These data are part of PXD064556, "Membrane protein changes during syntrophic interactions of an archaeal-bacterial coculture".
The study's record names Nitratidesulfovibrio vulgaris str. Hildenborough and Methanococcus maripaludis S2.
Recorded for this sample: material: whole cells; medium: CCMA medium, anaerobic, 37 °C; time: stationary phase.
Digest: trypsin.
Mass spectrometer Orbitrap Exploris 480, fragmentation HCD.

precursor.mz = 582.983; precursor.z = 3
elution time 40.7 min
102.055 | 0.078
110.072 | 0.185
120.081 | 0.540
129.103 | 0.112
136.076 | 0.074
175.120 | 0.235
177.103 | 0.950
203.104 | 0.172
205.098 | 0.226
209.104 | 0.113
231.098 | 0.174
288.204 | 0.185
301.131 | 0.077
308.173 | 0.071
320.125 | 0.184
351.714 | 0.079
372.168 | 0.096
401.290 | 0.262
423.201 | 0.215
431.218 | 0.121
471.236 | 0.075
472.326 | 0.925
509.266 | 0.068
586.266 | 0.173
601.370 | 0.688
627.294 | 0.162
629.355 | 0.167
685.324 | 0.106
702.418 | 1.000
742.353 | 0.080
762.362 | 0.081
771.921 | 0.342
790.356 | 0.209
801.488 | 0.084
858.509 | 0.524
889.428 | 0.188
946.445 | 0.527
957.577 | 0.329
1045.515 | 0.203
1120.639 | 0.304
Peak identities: 175.120 (y1 +R), 288.204 (y2 +L), 401.290 (y3 +I), 472.326 (y4 +A), 601.370 (y5 +E), 702.418 (y6 +T), 351.714 (y6^2+), 801.488 (y7 +V), 858.509 (y8 +G), 957.577 (y9 +V), 1120.639 (y10 +Y), 629.355 (y11^2+ +H), 771.921 (y14^2+ +DVA), 205.098 (b2 +GF), 320.125 (b3 +D), 627.294 (b6 +VAH), 790.356 (b7 +Y), 889.428 (b8 +V), 946.445 (b9 +G), 1045.515 (b10 +V), 177.103 (a2), 762.362 (a7), 203.104 (int TE-CO), 209.104 (int AH), 231.098 (int TE), 301.131 (int HY), 308.173 (int VAH), 372.168 (int AHY), 423.201 (int DVAH), 471.236 (int VAHY), 102.055 (Imm-E), 110.072 (Imm-H), 120.081 (Imm-F), 136.076 (Imm-Y)
Assignment: GFDVAHYVGVTEAILR
Conf.: 0.99
Molecular formula: C80H123N21O23; Calculated monoisotopic mass: 1745.9101 Da; Matched intensity: 94%; Cleavages seen: 13 of 15; Protein: Pyruvate carboxylase (DVU_1834, Q72B06); Taxon: Nitratidesulfovibrio vulgaris; Order not shown by the fragments: G1-F2, V4-A5